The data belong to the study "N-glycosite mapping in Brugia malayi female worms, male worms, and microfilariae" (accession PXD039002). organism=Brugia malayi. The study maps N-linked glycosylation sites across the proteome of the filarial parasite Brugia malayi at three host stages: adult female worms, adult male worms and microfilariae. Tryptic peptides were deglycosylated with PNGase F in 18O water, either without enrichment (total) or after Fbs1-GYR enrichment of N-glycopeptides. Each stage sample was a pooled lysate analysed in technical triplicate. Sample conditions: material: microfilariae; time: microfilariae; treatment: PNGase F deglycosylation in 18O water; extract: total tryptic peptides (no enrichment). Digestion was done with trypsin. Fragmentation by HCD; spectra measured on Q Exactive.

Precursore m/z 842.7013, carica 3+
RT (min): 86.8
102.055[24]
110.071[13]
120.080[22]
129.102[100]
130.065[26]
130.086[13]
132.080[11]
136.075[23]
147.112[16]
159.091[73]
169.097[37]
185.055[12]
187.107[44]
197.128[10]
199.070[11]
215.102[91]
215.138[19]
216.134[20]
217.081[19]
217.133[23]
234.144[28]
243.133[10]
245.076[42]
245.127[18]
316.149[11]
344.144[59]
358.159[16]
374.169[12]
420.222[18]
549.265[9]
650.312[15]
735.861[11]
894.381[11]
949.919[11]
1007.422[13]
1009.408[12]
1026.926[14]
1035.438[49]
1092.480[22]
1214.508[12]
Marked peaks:
| m/z | ion |
|---|---|
| 147.112 | y1 +K |
| 234.144 | y2 +S |
| 420.222 | y3 +W |
| 549.265 | y4 +E |
| 650.312 | y5 +T |
| 894.381 | y7 +ED |
| 1009.408 | y8 +D |
| 1035.438 | y17++ |
| 215.102 | b2 +VD |
| 344.144 | b3 +E |
| 129.102 | y1-H2O |
| 130.086 | y1-NH3 |
| 216.134 | y2-H2O |
| 374.169 | y6-H2O++ |
| 1026.926 | y17-NH3++ |
| 187.107 | a2 |
| 316.149 | a3 |
| 199.070 | internal DT-H2O |
| 215.138 | internal EL-CO |
| 217.081 | internal DT |
| 217.133 | internal PF-CO |
| 243.133 | internal EL |
| 245.076 | internal DE |
| 245.127 | internal PF |
| 358.159 | internal DEL |
| 102.055 | E immonium |
| 120.080 | F immonium |
| 159.091 | W immonium |
Best match: VDELGDSKPFEWNDEDTEWSK
ID confidence: high
Modified residues: none | Intensity explained: 80% | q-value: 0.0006 | Residues the ladder does not order: V1-D2, G5-N13, E15-D16